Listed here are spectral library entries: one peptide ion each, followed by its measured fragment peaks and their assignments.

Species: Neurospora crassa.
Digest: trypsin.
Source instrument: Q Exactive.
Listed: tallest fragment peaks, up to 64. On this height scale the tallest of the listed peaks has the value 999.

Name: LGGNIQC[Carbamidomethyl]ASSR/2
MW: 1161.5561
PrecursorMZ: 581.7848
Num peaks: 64
101.071 150 imm. Q
110.072 256
112.087 73 imm. R-NH3
115.087 53
129.066 47
129.103 999
130.086 67
136.076 124
143.118 132 a2
147.113 81
157.108 44 y1-H2O
158.093 139 y1-NH3
159.077 60 internal AS
169.098 58
169.134 57
171.113 179 b2
172.071 79 internal GN
175.119 466 y1
181.097 76
183.113 141
185.128 44
187.072 58
195.113 55
197.128 58
200.139 79 a3
201.123 152
226.119 139
228.134 74 b3
229.094 240 internal GGN
229.116 44
240.099 47
242.151 44 internal IQ
244.165 77
254.160 70
262.151 78 y2
297.156 250
314.181 124 a4
325.152 60 b4-NH3
342.177 255 b4
349.183 183 y3
358.201 53
410.239 148
420.221 227 y4
438.232 51 b5-NH3
455.261 54 b5
517.251 52
535.296 183
565.311 47 b6-H2O
620.299 45
690.296 44 y6-H2O
691.286 274 y6-NH3
708.310 942 y6
715.382 165
718.294 78
724.330 57
816.432 182
821.396 290 y7
822.380 57
918.425 56
920.443 145
921.462 58
992.466 67 y9
1032.462 47 y10-NH3
1049.480 315 y10
Confidence: almost certain

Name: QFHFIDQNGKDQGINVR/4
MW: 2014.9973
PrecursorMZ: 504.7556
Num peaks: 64
101.071 225 a1
102.055 106
104.053 49
110.072 999 imm. H
115.087 50
120.081 742 imm. F
127.087 90
129.103 966
130.086 155
133.061 48
136.076 434
141.102 104
143.118 121 internal GI-CO
145.097 288
147.113 268
156.077 199
157.133 106
158.093 103 y1-NH3
159.092 98
171.113 113 internal GI
173.092 51
173.130 47
175.119 613 y1
183.150 84
186.124 165 internal GK
193.109 102
199.181 49
200.139 81
201.125 94
209.105 67
212.103 93
215.139 81
226.119 50
233.164 50
248.161 51
257.139 86 internal FH-CO
258.123 95 b2-H2O
259.145 97
274.187 87 y2
277.158 51
278.161 84
279.135 47
283.140 90
285.135 144 internal FH
314.667 126
322.187 49
368.170 47
371.206 94 y3-NH3
388.231 428 y3
389.243 119
395.182 226 b3-H2O
396.166 353 b3-NH3
413.193 151 b3
501.317 70 y4
515.245 145
543.236 204 b4-NH3
558.337 243 y5
560.257 82 b4
606.309 49 y11-NH3 2+
656.318 125 b5-NH3
669.362 116 y6-NH3
686.396 291 y6
771.343 115 b6-NH3
801.422 300 y7
Confidence: almost certain

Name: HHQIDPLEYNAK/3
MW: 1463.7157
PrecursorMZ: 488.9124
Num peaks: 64
101.072 101 imm. Q
102.056 99 imm. E
110.072 408 imm. H
112.088 70
115.087 65
116.071 134
120.081 160
127.087 70
129.066 68
129.103 692 y1-H2O
130.065 81
130.087 235 y1-NH3
132.080 63
136.076 322 imm. Y
142.098 124
143.118 79
147.113 328 y1
155.082 75
158.093 199
159.092 418
169.098 68
170.060 131
173.092 72
175.119 999
183.113 56
183.150 113
185.165 77
186.124 101
187.144 230
197.129 116
199.181 76
200.139 67 y2-H2O
201.124 91 y2-NH3
204.135 208
209.104 55
215.140 437
218.150 152 y2
236.127 86
240.135 81
243.133 67
244.640 124
257.161 546
258.100 84
274.188 58
275.126 190 b2
283.178 69
301.187 837
316.151 85 b5 2+
340.191 61
348.706 104
357.712 55
372.225 221
385.173 138 b3-H2O
403.183 82 b3
444.294 243
471.287 107
495.257 73 y4
535.291 91
624.299 85 y5
625.329 60
631.294 101 b5
646.349 92
721.367 58
745.423 73
Confidence: almost certain

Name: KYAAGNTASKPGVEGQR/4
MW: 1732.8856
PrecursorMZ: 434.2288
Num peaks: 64
101.071 30 imm. Q
102.056 57 imm. E
110.072 71
115.087 50 internal AA-CO
127.087 64 internal PG-CO
129.066 31 internal AG
129.103 999 internal GV-CO
136.040 16
136.076 146 imm. Y
138.055 75
141.103 28
143.082 35 internal AA
143.118 163
145.097 31
155.082 134 internal PG
155.118 58
157.097 16 internal GV
158.092 16 y1-NH3
169.061 17
171.113 30
172.072 25 internal GN
175.119 145 y1
198.087 17
198.124 38 internal SK-H2O
207.113 67
212.104 16
216.134 135 internal SK
226.155 31 internal KP
227.606 47
235.105 49
247.144 29
254.150 36 internal PGV
274.156 17 b2-H2O
274.187 16
286.151 36 y2-NH3
304.161 34
326.143 20
343.171 25 y3-NH3
346.177 29 b3-NH3
360.199 250 y3
363.204 63 b3
371.696 213 y7 2+
383.194 30 internal PGVE
394.209 26
406.247 17
449.215 15
467.222 32
471.230 56 y4-H2O
479.261 38 y9 2+
489.243 209 y4
491.263 89 b5
492.258 16
514.777 44 y10 2+
530.259 85
535.767 55
588.286 59 b6-NH3
605.306 53 b6
645.332 167 y6
706.347 15 b7
724.369 32 y7-H2O
725.359 29 y7-NH3
742.385 778 y7
869.441 17
957.500 32 y9
Confidence: almost certain

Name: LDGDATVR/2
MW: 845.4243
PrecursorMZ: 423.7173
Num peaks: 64
101.072 153
102.056 98
104.053 61
110.072 725
112.088 92 imm. R-NH3
115.087 111
116.071 64
120.081 825
127.087 56
129.103 825
130.087 180
136.076 188
141.103 52
147.113 137
157.108 48 y1-H2O
157.134 123
158.093 145 y1-NH3
167.082 51
169.134 68
170.060 47
171.113 58
173.129 80
175.087 60
175.119 718 y1
183.113 689
185.092 94
186.124 47
191.118 81
198.087 51
200.103 50
201.124 597 a2
226.119 215
229.118 203 b2
235.121 86
257.161 129 y2-NH3
274.188 91 y2
285.135 49
288.083 68 internal DGD
358.208 67 y3-NH3
365.229 184
375.236 131 y3
390.209 67
401.204 94
428.261 73 y4-H2O
442.155 63
446.274 982 y4
447.220 117
447.285 141
448.233 125
504.339 52
561.300 67 y5
572.296 49
575.325 99
576.332 100
614.382 51
615.370 52
618.322 999 y6
631.392 47
677.353 66
691.357 104
715.337 121 y7-H2O
716.353 101
733.349 802 y7
734.366 353
Confidence: almost certain